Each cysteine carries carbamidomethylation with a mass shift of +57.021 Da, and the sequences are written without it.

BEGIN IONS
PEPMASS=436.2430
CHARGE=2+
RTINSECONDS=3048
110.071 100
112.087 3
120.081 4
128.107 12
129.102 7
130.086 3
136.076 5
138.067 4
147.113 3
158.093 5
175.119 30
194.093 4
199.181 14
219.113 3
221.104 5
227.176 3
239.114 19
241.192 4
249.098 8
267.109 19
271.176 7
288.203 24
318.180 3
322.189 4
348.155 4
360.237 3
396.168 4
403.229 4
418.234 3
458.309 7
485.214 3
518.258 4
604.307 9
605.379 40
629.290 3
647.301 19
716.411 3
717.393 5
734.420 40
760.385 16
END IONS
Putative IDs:
- HEFAVLR	99%
Modifications: none | Molecular formula: C40H62N12O10 | Monoisotopic mass: 870.4712 Da | Error: +0.3 ppm | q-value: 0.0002 | Protein: PX domain-containing protein (A0A8R2C8T5) | Location: 112-118 | Organism: Bombyx mori
Peak assignments:
imm H: 110.07
imm R-17: 112.09
imm F: 120.08
y1-17: 158.09
y1: 175.12
int(FA): 219.11
a2: 239.11
b2-18: 249.10
b2: 267.11
y2-17: 271.18
y2: 288.20
int(FAV): 318.18
int(EFA): 348.16
b3-18: 396.17
y4: 458.31
b4: 485.21
y5: 605.38
y6-18: 716.41
y6-17: 717.39
y6: 734.42

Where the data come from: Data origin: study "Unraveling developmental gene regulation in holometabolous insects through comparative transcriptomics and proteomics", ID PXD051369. The origin of the sample is Bombyx mori. The sample: material: whole animal; time: egg, freshly laid (white); stage: egg. Proteolysis was carried out with trypsin. Instrument: Orbitrap Exploris 480; fragmentation: HCD.